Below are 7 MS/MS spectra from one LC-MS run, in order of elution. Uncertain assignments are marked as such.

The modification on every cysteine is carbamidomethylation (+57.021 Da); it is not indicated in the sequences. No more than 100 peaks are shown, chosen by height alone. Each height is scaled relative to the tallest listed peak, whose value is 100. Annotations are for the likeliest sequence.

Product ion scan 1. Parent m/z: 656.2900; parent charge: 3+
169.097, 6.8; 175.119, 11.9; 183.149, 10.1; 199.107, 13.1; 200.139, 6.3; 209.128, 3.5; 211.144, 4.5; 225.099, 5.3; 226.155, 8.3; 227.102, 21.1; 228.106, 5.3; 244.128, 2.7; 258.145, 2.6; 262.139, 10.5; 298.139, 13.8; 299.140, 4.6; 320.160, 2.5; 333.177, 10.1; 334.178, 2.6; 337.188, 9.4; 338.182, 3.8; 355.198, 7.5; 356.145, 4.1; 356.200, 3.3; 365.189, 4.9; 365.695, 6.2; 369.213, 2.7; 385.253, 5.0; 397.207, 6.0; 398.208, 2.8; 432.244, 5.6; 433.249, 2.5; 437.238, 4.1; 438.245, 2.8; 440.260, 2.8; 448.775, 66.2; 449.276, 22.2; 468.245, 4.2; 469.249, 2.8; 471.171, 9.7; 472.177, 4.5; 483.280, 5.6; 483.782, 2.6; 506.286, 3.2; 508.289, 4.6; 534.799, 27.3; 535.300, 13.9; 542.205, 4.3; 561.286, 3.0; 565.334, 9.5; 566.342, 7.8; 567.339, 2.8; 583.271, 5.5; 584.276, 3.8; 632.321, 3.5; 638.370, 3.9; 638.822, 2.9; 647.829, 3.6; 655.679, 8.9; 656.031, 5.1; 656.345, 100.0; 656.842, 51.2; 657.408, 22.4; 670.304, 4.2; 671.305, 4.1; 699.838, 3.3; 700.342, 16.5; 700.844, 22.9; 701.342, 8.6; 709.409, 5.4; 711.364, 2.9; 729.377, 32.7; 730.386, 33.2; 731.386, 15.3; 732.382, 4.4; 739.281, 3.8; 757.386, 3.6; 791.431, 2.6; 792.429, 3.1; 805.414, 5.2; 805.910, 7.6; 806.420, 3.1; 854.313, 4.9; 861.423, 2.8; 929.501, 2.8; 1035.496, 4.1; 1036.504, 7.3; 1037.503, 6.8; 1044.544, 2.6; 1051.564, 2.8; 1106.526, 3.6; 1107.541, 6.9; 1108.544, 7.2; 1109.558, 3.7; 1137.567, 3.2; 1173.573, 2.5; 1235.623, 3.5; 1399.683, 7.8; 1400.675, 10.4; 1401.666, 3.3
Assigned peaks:
225.099	b2+
338.182	b3+
508.289	b5+
670.304	b13-NH3++
739.281	y7+
854.313	y8+
Top candidate: HSIGLPYGCKN[+0.9840]GACGSCK
Confidence: 65%
Competing matches: another sequence or form (prob. 35%)

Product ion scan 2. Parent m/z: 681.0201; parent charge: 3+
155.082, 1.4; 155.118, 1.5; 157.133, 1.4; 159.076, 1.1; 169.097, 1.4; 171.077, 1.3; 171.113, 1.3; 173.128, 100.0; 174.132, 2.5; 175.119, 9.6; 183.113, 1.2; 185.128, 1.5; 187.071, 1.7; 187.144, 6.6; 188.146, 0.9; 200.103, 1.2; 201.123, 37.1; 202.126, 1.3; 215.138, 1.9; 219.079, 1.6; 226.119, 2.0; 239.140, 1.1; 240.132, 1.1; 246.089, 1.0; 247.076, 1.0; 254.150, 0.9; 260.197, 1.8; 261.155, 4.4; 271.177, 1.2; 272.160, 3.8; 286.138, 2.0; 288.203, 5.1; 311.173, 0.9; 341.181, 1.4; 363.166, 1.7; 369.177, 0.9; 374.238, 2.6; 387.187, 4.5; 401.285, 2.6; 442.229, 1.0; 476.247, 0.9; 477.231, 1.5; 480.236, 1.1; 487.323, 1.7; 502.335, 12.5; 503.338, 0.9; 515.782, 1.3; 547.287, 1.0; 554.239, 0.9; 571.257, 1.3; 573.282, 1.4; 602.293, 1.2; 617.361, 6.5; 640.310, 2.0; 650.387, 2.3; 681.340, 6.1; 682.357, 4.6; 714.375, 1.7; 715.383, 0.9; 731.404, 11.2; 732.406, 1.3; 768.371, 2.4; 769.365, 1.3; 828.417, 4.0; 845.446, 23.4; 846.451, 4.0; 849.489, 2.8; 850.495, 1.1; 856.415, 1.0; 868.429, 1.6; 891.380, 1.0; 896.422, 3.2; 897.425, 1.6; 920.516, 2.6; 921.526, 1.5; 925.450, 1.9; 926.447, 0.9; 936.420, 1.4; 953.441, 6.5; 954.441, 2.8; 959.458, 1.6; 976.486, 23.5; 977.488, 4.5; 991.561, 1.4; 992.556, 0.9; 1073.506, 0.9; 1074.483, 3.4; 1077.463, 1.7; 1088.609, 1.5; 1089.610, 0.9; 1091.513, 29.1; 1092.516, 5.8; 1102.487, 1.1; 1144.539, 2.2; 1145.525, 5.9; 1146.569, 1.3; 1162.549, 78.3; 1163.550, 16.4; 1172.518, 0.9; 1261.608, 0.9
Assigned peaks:
187.144	a2+
188.146	a2+ iso1
215.138	b2+
254.150	b3-H2O+
261.155	y2+
272.160	b3+
374.238	y3+
477.231	b9++
487.323	y4+
640.310	b6+
650.387	y5+
768.371	b7+
769.365	b15-NH3++
849.489	y7+
850.495	y7+ iso1
868.429	a8+
896.422	b8+
897.425	b8+ iso1
920.516	y8+
921.526	y8+ iso1
925.450	a9+
926.447	a9+ iso1
936.420	b9-NH3+
953.441	b9+
954.441	b9+ iso1
991.561	y9+
1088.609	y10+
1089.610	y10+ iso1
Top candidate: TIGRD[-18.0106]DQQGPAAAQYIINK
Confidence: 20%
Competing matches: TIGRDD[-18.0106]QQGPAAAQYIINK (prob. 20%); another sequence or form (prob. 60%)
The doubt is over which residue is modified.

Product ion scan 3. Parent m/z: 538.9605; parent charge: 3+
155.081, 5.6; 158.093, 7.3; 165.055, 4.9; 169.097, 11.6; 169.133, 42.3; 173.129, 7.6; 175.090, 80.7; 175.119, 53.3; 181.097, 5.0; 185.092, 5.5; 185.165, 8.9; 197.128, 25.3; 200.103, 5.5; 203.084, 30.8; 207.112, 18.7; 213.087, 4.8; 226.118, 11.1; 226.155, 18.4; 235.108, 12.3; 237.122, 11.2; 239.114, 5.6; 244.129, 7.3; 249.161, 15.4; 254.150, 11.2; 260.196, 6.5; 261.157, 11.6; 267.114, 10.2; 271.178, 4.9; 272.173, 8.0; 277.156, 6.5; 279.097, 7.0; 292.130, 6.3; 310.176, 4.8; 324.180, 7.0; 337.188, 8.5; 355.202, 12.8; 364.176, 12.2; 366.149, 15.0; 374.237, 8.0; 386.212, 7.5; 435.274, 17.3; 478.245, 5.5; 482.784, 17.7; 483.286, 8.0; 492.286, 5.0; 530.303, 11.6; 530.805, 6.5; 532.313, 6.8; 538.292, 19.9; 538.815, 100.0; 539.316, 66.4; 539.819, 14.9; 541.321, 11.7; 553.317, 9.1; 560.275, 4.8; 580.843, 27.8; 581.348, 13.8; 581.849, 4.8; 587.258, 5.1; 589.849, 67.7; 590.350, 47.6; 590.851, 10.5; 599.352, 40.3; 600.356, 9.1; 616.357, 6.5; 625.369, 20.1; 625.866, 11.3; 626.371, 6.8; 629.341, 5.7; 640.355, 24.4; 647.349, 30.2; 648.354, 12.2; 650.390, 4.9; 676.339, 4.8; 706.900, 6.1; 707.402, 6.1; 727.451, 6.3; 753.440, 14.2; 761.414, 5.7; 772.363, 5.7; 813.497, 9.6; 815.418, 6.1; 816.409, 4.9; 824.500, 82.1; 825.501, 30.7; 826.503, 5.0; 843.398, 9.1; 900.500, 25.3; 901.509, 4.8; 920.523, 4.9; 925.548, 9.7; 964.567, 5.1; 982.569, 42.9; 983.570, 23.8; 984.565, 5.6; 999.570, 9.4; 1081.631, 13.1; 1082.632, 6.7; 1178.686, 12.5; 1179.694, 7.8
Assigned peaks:
158.093	y1-NH3+
169.097	int. AP
169.133	int. PV-CO
175.090	a2+
175.119	y1+
197.128	int. PV
203.084	b2+
207.112	int. YA-CO
226.155	int. PK
235.108	int. YA
254.150	int. PVG
366.149	b3+
482.784	y9-H2O++
483.286	y9-H2O++ iso1
532.313	y10-H2O++
541.321	y10++
580.843	y11-H2O++
581.348	y11-H2O++ iso1
581.849	y11-H2O++ iso2
589.849	y11++
590.350	y11++ iso1
590.851	y11++ iso2
599.352	y5+
600.356	y5+ iso1
616.357	y12-H2O++
625.369	y12++
625.866	y12++ iso1
626.371	y12++ iso2
650.390	int. PKPVID
706.900	y13++
707.402	y13++ iso1
727.451	y6+
824.500	y7+
825.501	y7+ iso1
826.503	y7+ iso2
925.548	y8+
964.567	y9-H2O+
982.569	y9+
983.570	y9+ iso1
984.565	y9+ iso2
1081.631	y10+
1082.632	y10+ iso1
1178.686	y11+
1179.694	y11+ iso1
Top candidate: AMYAPVGTPKPVIDR
Confidence: 99%
Competing matches: none close
Modified residues: none; Backbone bonds with an ion: 10 of 14; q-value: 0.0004; Organism: Cupriavidus metallidurans; Peptide ends: one end was not made by the enzyme

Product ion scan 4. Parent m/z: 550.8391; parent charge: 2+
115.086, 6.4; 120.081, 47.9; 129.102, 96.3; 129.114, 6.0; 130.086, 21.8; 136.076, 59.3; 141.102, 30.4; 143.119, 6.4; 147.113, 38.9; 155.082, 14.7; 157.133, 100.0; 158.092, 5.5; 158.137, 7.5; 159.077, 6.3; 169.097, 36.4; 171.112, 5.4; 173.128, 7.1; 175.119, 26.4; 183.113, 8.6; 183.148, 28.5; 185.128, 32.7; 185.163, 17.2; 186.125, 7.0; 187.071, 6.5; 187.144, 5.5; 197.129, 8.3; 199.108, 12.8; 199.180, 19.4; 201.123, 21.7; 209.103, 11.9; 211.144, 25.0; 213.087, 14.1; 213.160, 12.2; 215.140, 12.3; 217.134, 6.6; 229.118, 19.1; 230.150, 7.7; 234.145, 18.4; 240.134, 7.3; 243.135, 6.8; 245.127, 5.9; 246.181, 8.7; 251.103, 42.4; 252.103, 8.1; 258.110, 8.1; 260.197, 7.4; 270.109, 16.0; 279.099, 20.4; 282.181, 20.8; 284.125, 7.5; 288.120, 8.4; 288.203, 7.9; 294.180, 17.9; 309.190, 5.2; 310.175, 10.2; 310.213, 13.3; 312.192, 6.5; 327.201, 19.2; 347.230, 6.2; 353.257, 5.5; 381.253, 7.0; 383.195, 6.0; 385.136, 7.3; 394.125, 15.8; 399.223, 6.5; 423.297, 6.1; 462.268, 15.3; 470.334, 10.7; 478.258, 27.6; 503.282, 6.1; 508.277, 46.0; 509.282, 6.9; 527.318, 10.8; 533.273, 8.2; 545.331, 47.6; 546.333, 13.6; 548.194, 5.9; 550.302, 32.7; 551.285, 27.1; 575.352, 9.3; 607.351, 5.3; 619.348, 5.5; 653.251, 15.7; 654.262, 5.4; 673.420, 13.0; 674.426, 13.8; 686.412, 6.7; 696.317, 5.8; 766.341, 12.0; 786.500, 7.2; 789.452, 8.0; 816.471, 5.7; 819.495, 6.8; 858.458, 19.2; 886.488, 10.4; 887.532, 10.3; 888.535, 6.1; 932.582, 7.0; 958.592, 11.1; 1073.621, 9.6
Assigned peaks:
136.076	Y immonium
141.102	a2+
169.097	b2+
282.181	b3+
310.175	y2+
353.257	a4+
381.253	b4+
508.277	y4+
509.282	y4+ iso1
607.351	y5+
819.495	y7+
932.582	y8+
Top candidate: APLVIVPTKY
Confidence: 90%
Competing matches: none close
Modified residues: none; Backbone bonds with an ion: 6 of 9; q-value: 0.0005; Organism: Cupriavidus metallidurans; Peptide ends: one end was not made by the enzyme

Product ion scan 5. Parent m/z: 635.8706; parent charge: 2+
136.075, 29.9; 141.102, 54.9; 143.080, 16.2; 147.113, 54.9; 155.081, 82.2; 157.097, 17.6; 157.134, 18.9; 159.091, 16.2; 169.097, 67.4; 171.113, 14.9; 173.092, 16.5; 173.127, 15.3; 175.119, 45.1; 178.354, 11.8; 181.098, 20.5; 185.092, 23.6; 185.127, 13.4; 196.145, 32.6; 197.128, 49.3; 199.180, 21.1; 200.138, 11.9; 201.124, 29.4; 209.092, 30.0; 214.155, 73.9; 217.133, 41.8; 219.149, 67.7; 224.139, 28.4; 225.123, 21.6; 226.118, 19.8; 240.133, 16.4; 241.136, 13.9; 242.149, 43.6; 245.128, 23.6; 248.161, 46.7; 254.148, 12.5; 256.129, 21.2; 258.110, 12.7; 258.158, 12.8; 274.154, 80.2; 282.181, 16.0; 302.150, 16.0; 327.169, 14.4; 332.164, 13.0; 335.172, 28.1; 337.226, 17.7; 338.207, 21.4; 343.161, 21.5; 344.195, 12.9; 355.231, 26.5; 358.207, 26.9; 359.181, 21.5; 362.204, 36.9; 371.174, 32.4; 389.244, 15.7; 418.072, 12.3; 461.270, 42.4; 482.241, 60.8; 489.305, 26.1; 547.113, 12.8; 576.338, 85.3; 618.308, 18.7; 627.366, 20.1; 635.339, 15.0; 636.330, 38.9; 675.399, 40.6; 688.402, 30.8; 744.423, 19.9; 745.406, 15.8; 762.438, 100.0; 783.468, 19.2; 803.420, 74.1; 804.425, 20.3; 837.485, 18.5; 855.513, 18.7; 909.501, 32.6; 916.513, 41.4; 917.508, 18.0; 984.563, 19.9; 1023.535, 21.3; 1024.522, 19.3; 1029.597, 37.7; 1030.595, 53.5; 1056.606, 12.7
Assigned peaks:
147.113	y1+
200.138	y2-H2O+
201.124	y2-NH3+
214.155	a2+
224.139	b2-H2O+
225.123	b2-NH3+
242.149	b2+
337.226	b3-H2O+
338.207	b3-NH3+
343.161	int. IN[+0.9840]N
344.195	y4-H2O+
355.231	b3+
362.204	y4+
461.270	y5+
627.366	prec-NH3++
688.402	y7+
803.420	y8+
804.425	y8+ iso1
916.513	y9+
917.508	y9+ iso1
1029.597	y10+
Top candidate: QLLIN[+0.9840]NIVGSAK
Confidence: 95%
Competing matches: QLLINN[+0.9840]IVGSAK (prob. 5%)
The doubt is over which residue is modified.
Modified residues: deamidation on N5; Backbone bonds with an ion: 7 of 11; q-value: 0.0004; Organism: Cupriavidus metallidurans

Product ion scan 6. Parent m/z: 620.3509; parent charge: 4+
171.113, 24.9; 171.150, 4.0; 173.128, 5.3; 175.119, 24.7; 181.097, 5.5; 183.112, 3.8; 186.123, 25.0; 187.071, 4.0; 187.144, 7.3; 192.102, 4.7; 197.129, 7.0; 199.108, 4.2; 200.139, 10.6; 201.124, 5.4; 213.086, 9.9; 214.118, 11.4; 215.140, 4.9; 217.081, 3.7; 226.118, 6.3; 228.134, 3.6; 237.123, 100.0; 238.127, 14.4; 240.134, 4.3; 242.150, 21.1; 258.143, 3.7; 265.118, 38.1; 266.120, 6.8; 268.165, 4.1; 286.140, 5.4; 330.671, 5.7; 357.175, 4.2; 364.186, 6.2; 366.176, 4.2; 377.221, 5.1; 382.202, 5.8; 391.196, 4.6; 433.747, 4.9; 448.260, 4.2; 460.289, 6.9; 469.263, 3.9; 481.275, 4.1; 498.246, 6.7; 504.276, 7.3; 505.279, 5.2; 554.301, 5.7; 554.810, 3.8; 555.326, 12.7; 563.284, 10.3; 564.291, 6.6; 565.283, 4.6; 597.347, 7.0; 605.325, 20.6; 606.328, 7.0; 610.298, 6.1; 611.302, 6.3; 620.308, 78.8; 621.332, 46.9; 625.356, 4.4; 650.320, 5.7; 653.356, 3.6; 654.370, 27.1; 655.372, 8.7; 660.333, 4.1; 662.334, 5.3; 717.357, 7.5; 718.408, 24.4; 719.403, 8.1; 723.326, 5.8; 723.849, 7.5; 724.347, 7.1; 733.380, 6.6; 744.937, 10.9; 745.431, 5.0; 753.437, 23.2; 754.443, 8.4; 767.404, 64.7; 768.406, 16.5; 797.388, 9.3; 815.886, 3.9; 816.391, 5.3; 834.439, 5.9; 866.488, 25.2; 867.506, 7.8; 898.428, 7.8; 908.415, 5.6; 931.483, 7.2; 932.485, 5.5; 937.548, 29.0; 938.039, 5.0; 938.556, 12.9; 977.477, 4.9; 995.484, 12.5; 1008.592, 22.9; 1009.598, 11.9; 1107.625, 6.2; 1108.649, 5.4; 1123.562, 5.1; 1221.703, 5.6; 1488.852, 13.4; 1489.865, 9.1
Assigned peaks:
175.119	y1+
237.123	a2+
238.127	a2+ iso1
242.150	int. VAA
265.118	b2+
266.120	b2+ iso1
268.165	int. PAV
286.140	int. AVN[+0.9840]
357.175	int. AAVN[+0.9840]
364.186	b3+
377.221	y7++
460.289	y4+
481.275	int. PAVNV
597.347	y5+
605.325	b6+
606.328	b6+ iso1
625.356	y19+++
654.370	y6+
655.372	y6+ iso1
744.937	y15++
753.437	y7+
754.443	y7+ iso1
937.548	y9+
938.556	y9+ iso1
1008.592	y10+
1009.598	y10+ iso1
1107.625	y23++
1221.703	y12+
1488.852	y15+
1489.865	y15+ iso1
Top candidate: TYVAAVN[+0.9840]AAKPAVNVAALVGHTALR
Confidence: 90%
Competing matches: none close
Modified residues: deamidation on N7; Backbone bonds with an ion: 12 of 24; Organism: Cupriavidus metallidurans

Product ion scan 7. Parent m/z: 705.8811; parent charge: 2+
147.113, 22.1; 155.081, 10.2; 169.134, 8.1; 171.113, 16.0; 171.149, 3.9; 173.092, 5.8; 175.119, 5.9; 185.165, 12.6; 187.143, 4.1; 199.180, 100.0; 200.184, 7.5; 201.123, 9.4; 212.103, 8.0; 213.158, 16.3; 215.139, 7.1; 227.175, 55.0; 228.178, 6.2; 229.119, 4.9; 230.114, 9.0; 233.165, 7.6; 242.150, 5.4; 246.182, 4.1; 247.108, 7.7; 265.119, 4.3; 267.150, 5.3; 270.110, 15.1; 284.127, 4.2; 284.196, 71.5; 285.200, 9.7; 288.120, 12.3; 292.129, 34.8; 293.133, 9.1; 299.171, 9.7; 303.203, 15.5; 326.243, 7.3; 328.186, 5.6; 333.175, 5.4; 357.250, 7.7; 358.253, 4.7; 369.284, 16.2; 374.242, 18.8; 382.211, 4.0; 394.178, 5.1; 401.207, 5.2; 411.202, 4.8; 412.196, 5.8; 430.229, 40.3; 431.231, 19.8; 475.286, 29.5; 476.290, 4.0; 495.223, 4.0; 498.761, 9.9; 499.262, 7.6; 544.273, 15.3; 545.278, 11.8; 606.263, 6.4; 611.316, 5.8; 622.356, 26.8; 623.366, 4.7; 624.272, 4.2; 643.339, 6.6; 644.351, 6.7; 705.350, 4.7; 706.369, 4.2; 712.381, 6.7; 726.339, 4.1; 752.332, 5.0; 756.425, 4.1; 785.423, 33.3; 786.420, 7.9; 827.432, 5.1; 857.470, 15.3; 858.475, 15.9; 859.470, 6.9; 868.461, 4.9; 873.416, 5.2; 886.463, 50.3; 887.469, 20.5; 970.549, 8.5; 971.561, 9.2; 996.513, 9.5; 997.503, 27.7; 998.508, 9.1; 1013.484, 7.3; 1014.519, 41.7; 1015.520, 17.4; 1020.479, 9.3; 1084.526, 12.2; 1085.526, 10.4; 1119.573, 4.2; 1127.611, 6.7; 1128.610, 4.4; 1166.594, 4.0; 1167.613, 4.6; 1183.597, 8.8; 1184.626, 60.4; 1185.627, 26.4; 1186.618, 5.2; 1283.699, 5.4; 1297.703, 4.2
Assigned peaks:
147.113	y1+
292.129	b3+
293.133	b3+ iso1
333.175	y3+
430.229	y4+
431.231	y4+ iso1
544.273	y5+
545.278	y5+ iso1
643.339	y6+
756.425	y7+
857.470	y8+
858.475	y8+ iso1
970.549	y9+
Top candidate: SGFFITLVNPGEK as its M+2 isotope
Confidence: 90%
Competing matches: none close
Modified residues: none; Backbone bonds with an ion: 9 of 12; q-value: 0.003; Organism: Cupriavidus metallidurans

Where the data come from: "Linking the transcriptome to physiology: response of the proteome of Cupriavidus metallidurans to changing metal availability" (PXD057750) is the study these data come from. The sample was sourced from Cupriavidus metallidurans CH34. Protein digestion was performed with trypsin. Instrument = Orbitrap Exploris 480; fragmentation = HCD.